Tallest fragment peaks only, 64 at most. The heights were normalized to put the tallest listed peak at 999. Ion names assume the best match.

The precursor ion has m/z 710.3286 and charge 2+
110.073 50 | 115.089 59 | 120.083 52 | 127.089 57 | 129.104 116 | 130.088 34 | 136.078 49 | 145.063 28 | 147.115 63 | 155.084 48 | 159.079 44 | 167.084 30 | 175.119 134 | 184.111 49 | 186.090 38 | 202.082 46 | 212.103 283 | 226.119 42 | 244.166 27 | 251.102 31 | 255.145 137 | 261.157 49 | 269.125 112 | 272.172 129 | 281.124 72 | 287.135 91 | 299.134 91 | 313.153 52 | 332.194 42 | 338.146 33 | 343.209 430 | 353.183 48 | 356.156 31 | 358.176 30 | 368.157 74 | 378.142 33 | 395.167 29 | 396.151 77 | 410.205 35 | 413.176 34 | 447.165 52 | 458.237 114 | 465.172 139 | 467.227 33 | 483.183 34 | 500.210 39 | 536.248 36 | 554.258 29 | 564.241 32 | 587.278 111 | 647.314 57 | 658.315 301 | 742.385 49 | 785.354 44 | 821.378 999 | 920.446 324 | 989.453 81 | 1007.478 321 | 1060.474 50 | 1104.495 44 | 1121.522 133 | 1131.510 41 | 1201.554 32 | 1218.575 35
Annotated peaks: y1 175.119 | y2 272.172 | y3 343.209 | y4 458.237 | y5 587.278 | y6 658.315 | y7 821.378 | y8 920.446 | y9 1007.478 | y10 1121.522 | y11 1218.575 | b2 145.063 | b3 202.082 | b4 299.134 | b5 413.176 | b6 500.210 | y2-NH3 255.145 | y10-NH3 1104.495 | y11-NH3 1201.554 | b4-H2O 281.124 | b5-H2O 395.167 | b5-NH3 396.151 | b6-NH3 483.183 | internal PN 212.103 | internal GPN 269.125 | internal GPNS 356.156 | imm(Y) 136.078
Interpretation: SGGPNSVYAEDAPR, 99%
Chemical formula: C59H90N18O23 | Theoretical neutral mass: 1418.6426 Da | Error: +0.0 ppm | Cleavages seen: 12 of 13 | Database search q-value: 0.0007 | Measured neutral mass: 1418.643 Da | Termini: one end was not made by the enzyme | Order not fixed by the main ion series: S1-G2

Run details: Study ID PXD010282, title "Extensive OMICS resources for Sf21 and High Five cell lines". The study's record names Spodoptera frugiperda and Trichoplusia ni. Sample conditions: strain: Sf21; material: cells; extract: tryptic peptides, high pH reversed-phase prefractionated; method: MaxQuant Andromeda peak list, HCD FTMS. Digestion enzyme: trypsin. Charge deconvolution was applied to those fragments whose charge was readable.